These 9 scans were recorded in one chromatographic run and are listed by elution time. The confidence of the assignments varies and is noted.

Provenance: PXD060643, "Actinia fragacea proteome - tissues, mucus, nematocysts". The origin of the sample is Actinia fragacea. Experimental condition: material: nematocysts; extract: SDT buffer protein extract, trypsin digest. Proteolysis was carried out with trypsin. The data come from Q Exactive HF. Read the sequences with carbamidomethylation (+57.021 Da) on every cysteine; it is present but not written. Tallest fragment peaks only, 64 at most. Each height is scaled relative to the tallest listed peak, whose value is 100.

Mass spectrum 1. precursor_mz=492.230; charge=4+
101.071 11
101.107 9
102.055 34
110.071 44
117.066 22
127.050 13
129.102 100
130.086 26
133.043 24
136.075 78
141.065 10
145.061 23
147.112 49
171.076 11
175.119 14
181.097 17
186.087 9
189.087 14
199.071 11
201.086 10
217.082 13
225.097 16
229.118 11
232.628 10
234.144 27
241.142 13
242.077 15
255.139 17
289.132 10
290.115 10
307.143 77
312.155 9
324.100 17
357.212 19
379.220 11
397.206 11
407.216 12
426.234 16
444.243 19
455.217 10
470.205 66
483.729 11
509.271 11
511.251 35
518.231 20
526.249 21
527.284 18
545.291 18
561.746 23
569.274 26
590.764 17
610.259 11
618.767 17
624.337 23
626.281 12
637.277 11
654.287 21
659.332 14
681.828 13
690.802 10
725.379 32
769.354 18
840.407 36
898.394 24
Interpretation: KLDSTNANSHEGE(+14.02)VYCK
Confidence: strong, 85%
Chemical formula: C81H128N24O31S; Theoretical neutral mass: 1964.8898 Da; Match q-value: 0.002; Order not shown by the fragments: K1-D3, G12-E13
Annotated peaks: {"a_1": 101.107, "imm. E": 102.055, "imm. H": 110.071, "y_1-18": 129.102, "y_1-17": 130.086, "imm. C(cam)": 133.043, "imm. Y": 136.075, "y_1": 147.112, "internal ST-18": 171.076, "internal NA": 186.087, "internal ST": 189.087, "internal GE(+14.02)": 201.086, "internal SH": 225.097, "internal LD": 229.118, "y_2-18": 289.132, "y_2-17": 290.115, "y_2": 307.143, "internal YC": 324.100, "b_3": 357.212, "b_4-18": 426.234, "b_4": 444.243, "y_3": 470.205, "y_8^2": 518.231, "b_5-18": 527.284, "b_5": 545.291, "y_9^2": 561.746, "y_4": 569.274, "b_11-17^2": 590.764, "y_10-17^2": 610.259, "y_10^2": 618.767, "y_11^2": 654.287, "b_6": 659.332, "b_13-17^2": 690.802, "y_6": 769.354, "y_7": 898.394}

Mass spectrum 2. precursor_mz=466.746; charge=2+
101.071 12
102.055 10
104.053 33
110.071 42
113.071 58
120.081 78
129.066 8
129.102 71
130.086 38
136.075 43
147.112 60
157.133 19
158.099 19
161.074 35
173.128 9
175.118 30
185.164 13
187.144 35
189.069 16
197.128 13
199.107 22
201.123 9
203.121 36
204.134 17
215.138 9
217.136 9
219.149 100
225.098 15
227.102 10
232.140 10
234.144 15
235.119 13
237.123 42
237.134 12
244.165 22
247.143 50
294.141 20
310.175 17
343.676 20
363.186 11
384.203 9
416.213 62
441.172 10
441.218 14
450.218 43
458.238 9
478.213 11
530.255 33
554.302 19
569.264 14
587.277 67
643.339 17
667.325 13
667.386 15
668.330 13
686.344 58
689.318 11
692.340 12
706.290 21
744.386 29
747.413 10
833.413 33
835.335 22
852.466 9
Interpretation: VFVHSSEK
Confidence: very strong, 99%
Chemical formula: C42H65N11O13; Theoretical neutral mass: 931.4763 Da; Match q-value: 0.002; Termini: one end was not made by the enzyme; Order not shown by the fragments: S6-E7
Annotated peaks: {"imm. E": 102.055, "imm. H": 110.071, "imm. F": 120.081, "y_1-18": 129.102, "y_1-17": 130.086, "y_1": 147.112, "a_2": 219.149, "b_2": 247.143, "y_5^2": 294.141, "y_6^2": 343.676, "y_3": 363.186, "internal FVH": 384.203, "internal HSSE": 441.172, "y_4": 450.218, "y_5-18": 569.264, "y_5": 587.277, "y_6-18": 668.330, "y_6": 686.344, "y_7": 833.413}

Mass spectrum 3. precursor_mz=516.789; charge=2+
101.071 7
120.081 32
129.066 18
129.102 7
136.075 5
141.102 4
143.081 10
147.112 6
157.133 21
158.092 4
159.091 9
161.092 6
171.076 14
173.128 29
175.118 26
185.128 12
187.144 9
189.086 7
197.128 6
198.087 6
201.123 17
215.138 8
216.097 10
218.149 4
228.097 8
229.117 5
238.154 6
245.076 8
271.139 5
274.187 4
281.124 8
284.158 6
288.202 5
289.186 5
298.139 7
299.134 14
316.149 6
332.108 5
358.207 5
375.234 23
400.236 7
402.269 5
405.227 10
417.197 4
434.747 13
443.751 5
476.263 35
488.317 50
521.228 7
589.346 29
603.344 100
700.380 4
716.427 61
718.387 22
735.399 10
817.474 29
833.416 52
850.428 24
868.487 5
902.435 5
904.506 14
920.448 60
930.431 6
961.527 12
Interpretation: no reliable match

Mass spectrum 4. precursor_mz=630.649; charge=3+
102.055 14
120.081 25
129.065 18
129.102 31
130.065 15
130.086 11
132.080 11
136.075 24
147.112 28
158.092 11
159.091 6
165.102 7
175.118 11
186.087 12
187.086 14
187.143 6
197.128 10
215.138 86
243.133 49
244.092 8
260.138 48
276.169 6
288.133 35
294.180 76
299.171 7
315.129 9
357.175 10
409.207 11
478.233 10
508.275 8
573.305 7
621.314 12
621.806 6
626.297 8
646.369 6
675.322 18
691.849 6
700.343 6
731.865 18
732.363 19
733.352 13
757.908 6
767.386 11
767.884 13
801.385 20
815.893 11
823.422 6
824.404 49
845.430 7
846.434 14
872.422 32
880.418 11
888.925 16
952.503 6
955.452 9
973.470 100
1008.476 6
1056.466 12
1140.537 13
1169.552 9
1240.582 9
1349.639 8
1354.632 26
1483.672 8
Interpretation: not identified

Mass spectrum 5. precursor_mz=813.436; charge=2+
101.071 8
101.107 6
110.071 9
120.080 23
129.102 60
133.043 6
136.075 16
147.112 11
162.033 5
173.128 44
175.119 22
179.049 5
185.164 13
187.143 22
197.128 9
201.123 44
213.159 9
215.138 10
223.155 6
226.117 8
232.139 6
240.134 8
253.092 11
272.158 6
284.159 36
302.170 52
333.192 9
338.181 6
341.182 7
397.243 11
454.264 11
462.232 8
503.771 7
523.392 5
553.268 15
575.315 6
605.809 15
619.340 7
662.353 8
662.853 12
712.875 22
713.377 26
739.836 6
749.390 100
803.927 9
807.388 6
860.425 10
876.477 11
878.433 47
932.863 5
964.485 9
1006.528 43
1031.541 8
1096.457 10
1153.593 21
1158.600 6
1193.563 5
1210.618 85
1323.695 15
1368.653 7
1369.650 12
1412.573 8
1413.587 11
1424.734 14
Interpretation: SITIGFKEPVGTYGR isolated at M+1
Confidence: very strong, 99%
Chemical formula: C74H117N19O22; Theoretical neutral mass: 1623.8621 Da; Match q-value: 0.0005; Order not shown by the fragments: S1-I2, P9-V10, G11-Y13
Annotated peaks: {"imm. K": 101.107, "imm. F": 120.080, "imm. Y": 136.075, "a_2": 173.128, "y_1": 175.119, "internal IT-28": 187.143, "internal PV": 197.128, "b_2": 201.123, "internal IT": 215.138, "y_2": 232.139, "internal TIG": 272.158, "b_3-18": 284.159, "b_3": 302.170, "internal GFK": 333.192, "b_4-18": 397.243, "b_5-18": 454.264, "internal GFKE": 462.232, "y_9^2": 503.771, "y_5": 553.268, "y_11^2": 605.809, "b_6": 619.340, "y_12^2": 662.353, "y_12^2 isotope": 662.853, "y_13^2": 712.875, "y_13^2 isotope": 713.377, "y_7": 749.390, "prec-18^2": 803.927, "y_8-18": 860.425, "b_8": 876.477, "y_8": 878.433, "y_9": 1006.528, "y_10": 1153.593, "y_11": 1210.618, "y_12": 1323.695, "y_13": 1424.734}

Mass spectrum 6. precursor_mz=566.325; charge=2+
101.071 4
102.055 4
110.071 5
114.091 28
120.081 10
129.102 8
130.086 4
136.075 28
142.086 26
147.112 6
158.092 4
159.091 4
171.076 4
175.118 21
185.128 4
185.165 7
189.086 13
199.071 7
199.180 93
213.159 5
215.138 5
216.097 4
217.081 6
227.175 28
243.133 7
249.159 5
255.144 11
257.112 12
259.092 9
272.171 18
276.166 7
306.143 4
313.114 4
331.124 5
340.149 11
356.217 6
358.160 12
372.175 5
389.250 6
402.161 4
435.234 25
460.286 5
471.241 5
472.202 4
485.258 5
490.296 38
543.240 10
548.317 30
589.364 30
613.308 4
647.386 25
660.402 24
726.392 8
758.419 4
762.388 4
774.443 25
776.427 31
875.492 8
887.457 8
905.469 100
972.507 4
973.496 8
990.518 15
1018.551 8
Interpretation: no peptide assigned

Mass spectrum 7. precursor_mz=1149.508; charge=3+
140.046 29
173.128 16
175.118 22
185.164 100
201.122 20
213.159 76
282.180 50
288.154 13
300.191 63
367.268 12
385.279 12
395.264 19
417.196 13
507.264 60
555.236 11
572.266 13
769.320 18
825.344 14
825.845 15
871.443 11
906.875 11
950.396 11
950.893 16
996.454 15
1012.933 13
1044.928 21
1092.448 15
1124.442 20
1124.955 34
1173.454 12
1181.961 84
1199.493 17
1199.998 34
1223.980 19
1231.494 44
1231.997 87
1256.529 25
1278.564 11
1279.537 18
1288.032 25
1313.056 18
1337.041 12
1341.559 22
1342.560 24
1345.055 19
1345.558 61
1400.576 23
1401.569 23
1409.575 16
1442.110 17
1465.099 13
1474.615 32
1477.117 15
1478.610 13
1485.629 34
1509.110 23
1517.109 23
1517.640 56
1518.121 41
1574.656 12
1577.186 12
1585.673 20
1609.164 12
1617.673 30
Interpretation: LVSLSEQN(+0.98)LVDCSTSYGNHGCQGGLM(+15.99)DNAFR
Confidence: weak, 45%
Competing matches: LVSLSEQNLVDCSTSYGNHGCQGGLM(+15.99)DNAFR isolated at M+1 - very weak, 25%; LVSLSEQ(+0.98)NLVDCSTSYGNHGCQGGLM(+15.99)DNAFR - very weak, 25%
Annotated peaks for the leading candidate: {"internal SL-28": 173.128, "y_1": 175.118, "a_2": 185.164, "internal SL": 201.122, "b_2": 213.159, "b_3-18": 282.180, "internal SLS": 288.154, "b_3": 300.191, "b_4-18": 395.264, "internal SLSE": 417.196, "y_4": 507.264, "y_6": 769.320, "y_15^2": 825.344, "y_15^2 isotope": 825.845, "y_16^2": 906.875, "y_17^2": 950.396, "y_17^2 isotope": 950.893, "y_9": 996.454, "y_20-64^2": 1092.448, "y_20^2": 1124.442, "y_21-17^2": 1173.454, "y_21^2": 1181.961, "y_22-64^2": 1199.493, "y_22-64^2 isotope": 1199.998, "y_22^2": 1231.494, "y_22^2 isotope": 1231.997, "y_23-17^2": 1279.537, "y_23^2": 1288.032, "y_24-17^2": 1337.041, "y_12": 1341.559, "y_12 isotope": 1342.560, "y_24^2": 1345.558, "y_25-18^2": 1400.576, "y_25^2": 1409.575, "y_26-18^2": 1465.099, "y_13": 1478.610, "y_27-17^2": 1509.110, "y_14-18": 1574.656, "y_29-64^2": 1585.673, "y_29-17^2": 1609.164, "y_29^2": 1617.673}

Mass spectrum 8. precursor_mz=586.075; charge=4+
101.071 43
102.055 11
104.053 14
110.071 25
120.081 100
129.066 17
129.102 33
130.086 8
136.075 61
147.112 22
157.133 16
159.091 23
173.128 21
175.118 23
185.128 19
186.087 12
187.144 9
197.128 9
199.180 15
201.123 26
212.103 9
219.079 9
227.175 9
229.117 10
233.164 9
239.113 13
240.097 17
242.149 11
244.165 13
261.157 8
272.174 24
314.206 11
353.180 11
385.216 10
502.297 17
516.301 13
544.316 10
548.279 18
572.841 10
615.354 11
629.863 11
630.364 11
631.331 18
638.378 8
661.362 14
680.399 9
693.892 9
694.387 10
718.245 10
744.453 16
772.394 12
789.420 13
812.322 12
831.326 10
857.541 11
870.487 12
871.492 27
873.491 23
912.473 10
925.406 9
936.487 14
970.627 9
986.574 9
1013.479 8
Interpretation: QQLAELRPIINQFQIYHTK isolated at M+1
Confidence: strong, 85%
Chemical formula: C107H170N30O29; Theoretical neutral mass: 2339.2750 Da; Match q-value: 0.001; Order not shown by the fragments: Q1-Q12, H17-T18
Annotated peaks: {"a_1": 101.071, "imm. E": 102.055, "imm. H": 110.071, "imm. F": 120.081, "y_1-18": 129.102, "y_1-17": 130.086, "imm. Y": 136.075, "y_1": 147.112, "internal LA-28": 157.133, "internal LA": 185.128, "internal II-28": 199.180, "internal II": 227.175, "b_2-18": 239.113, "b_2-17": 240.097, "internal QL": 242.149, "b_3-17": 353.180, "y_3": 385.216, "b_9-18^2": 516.301, "y_4": 548.279, "b_10-18^2": 572.841, "b_11-18^2": 629.863, "b_11-18^2 isotope": 630.364, "y_5": 661.362, "b_12-18^2": 693.892, "b_12-17^2": 694.387, "y_6-17": 772.394, "y_6": 789.420, "y_7": 936.487}

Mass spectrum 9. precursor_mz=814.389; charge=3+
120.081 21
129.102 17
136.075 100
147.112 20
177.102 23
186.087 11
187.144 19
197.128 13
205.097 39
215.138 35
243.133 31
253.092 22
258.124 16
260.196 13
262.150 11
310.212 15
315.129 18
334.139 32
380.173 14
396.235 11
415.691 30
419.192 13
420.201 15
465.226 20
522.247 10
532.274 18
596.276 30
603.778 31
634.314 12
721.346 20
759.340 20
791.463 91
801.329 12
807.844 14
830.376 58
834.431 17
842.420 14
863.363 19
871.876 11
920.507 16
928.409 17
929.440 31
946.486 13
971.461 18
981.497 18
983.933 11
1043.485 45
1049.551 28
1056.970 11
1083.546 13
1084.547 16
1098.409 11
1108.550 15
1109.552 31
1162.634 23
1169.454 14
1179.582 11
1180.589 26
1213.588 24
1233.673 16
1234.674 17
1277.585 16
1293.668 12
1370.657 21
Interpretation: LTIEQLQNAFLACHHEDMNR isolated at M+1
Confidence: strong, 90%
Chemical formula: C103H162N32O33S2; Theoretical neutral mass: 2439.1423 Da; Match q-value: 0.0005; Order not shown by the fragments: L1-T2, E4-Q5, N8-L11, C13-H14, H15-D17, M18-R20
Annotated peaks: {"imm. F": 120.081, "a_2": 187.144, "b_2-18": 197.128, "b_2": 215.138, "b_3-18": 310.212, "y_3": 420.201, "y_6": 801.329, "y_13^2": 807.844, "y_14-17^2": 863.363, "y_14^2": 871.876, "y_15^2": 928.409, "y_16-17^2": 983.933, "y_17^2": 1056.970, "y_8": 1098.409, "y_9": 1169.454}